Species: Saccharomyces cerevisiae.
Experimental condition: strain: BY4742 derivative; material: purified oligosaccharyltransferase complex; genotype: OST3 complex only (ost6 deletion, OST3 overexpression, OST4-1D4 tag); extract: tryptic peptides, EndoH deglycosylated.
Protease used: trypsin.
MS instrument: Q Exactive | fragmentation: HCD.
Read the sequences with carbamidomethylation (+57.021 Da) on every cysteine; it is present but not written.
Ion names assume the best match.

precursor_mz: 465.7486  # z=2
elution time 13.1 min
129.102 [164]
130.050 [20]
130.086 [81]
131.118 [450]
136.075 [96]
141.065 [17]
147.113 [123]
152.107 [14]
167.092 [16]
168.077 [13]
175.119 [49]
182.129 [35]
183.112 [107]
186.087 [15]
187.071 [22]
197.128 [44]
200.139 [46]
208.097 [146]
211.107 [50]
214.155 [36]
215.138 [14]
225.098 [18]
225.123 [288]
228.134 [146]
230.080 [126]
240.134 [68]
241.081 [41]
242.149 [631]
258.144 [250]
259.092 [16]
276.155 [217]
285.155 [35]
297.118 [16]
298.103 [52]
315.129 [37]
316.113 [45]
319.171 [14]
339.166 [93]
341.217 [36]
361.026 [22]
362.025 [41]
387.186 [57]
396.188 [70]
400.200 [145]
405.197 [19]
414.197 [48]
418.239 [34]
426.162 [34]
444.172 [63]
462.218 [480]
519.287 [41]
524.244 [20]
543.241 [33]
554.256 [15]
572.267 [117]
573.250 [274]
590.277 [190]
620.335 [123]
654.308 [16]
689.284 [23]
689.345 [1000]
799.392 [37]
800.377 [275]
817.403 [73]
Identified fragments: 129.102: y1-H2O+, 130.086: y1-NH3+, 147.113: y1+, 186.087: int(QG), 187.071: int(GE), 200.139: int(QV-CO), 214.155: a2+, 225.123: b2-NH3+, 228.134: int(QV), 241.081: int(EE-H2O), 242.149: b2+, 258.144: y2-H2O+, 259.092: int(EE), 276.155: y2+, 285.155: int(VQG), 297.118: int(QGE-H2O), 298.103: int(GEE-H2O), 315.129: int(QGE), 316.113: int(GEE), 341.217: b3+, 387.186: y3-H2O+, 400.200: y7-H2O++, 405.197: y3+, 414.197: int(VQGE), 444.172: int(QGEE), 462.218: y4+, 572.267: y5-H2O+, 573.250: y5-NH3+, 590.277: y5+, 689.345: y6+, 799.392: y7-H2O+, 800.377: y7-NH3+, 817.403: y7+
Candidate: LQVQGEEK (confidence 99%)
PTMs: none
Calculated mass: 929.4818 Da
Precursor mass error: +0.9 ppm
Bond coverage: 7 of 7
Protein match: Delta(24(24(1)))-sterol reductase ERG4 (ERG4, P25340)
Position in protein: 9-16
Protein's organism: Saccharomyces cerevisiae